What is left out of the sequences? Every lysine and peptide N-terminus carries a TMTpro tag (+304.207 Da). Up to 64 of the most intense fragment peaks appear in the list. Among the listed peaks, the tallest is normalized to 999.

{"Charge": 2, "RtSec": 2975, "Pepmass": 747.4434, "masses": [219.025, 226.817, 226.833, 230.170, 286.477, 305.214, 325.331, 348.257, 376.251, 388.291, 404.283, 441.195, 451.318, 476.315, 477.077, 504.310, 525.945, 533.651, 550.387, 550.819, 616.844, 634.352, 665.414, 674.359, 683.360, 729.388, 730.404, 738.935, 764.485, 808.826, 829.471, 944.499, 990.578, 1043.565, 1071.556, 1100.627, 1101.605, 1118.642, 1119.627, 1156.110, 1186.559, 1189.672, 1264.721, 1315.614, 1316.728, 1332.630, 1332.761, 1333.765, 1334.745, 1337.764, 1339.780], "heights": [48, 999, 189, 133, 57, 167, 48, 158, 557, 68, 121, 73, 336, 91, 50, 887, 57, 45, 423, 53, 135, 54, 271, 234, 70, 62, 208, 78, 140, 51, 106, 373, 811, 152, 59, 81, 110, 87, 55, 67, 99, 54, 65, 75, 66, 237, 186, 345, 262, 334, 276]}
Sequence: AQPEVDVK - very strong, 99%
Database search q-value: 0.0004
Protein: Uncharacterized protein (Bd0739, Q6MPV1)
Position in protein: 225-232
Species: Bdellovibrio bacteriovorus
Order taken from the database: P3-E4
Fragment annotation: 305.214 -> tag ion; 348.257 -> a1; 376.251 -> b1; 441.195 -> int. PEVD; 451.318 -> y1; 476.315 -> a2; 504.310 -> b2; 550.387 -> y2; 550.819 -> y7-H2O++; 665.414 -> y3; 730.404 -> b4; 738.935 -> parent-NH3++; 764.485 -> y4; 829.471 -> b5; 944.499 -> b6; 990.578 -> y6; 1043.565 -> b7; 1100.627 -> y7-H2O; 1101.605 -> y7-NH3; 1118.642 -> y7

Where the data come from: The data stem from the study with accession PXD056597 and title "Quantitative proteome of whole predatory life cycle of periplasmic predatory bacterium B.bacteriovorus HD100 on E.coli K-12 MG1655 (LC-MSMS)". The analysed material came from Bdellovibrio bacteriovorus HD100. Proteins were subjected to digestion with trypsin. The measurements were made on Orbitrap Fusion Lumos.